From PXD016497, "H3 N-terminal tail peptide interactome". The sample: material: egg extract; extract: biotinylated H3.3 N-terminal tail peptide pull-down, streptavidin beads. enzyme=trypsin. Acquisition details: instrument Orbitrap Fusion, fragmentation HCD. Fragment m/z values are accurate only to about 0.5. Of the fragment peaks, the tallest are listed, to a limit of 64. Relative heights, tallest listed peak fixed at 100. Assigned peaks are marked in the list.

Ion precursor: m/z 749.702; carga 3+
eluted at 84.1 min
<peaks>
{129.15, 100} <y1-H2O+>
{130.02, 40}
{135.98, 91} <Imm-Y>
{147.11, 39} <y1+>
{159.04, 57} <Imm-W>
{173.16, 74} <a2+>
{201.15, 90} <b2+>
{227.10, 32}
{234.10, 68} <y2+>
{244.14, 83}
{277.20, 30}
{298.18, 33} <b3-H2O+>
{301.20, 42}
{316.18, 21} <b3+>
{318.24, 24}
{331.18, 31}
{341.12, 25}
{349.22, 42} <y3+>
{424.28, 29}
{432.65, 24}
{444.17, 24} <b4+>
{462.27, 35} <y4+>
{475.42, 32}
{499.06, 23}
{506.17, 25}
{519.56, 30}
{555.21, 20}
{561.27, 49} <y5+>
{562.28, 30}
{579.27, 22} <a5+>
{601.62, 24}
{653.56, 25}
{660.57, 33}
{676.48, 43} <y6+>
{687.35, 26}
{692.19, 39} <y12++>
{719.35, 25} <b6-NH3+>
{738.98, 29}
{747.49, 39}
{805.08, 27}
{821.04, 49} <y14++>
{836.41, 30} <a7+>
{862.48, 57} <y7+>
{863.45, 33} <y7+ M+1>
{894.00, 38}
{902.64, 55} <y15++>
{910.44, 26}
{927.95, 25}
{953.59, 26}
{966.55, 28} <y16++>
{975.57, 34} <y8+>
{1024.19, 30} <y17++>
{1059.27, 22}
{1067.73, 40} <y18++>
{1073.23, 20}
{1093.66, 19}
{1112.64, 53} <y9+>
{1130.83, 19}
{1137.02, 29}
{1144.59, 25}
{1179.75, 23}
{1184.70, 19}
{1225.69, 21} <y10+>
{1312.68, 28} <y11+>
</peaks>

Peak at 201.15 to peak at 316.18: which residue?
The gap is 115.03, which matches aspartate (D), residue mass 115.03.

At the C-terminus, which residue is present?
Lysine, symbol K.

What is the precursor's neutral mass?
Using (m/z − 1.00728) × 3, the mass is 2246.084 Da.

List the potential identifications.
{"LSDQYEQASIHLWDVLDSK": 0.99}

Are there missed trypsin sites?
There are none.

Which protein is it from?
Cell cycle associated protein 1 S homeolog isoform X1 (caprin1.S, A0A8J0V3B9), residues 175 to 193; number of other genes with the same peptide: 2.

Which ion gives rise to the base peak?
m/z 129.15 represents y1-H2O+, namely the last residue (K), charge 1+ after loss of water.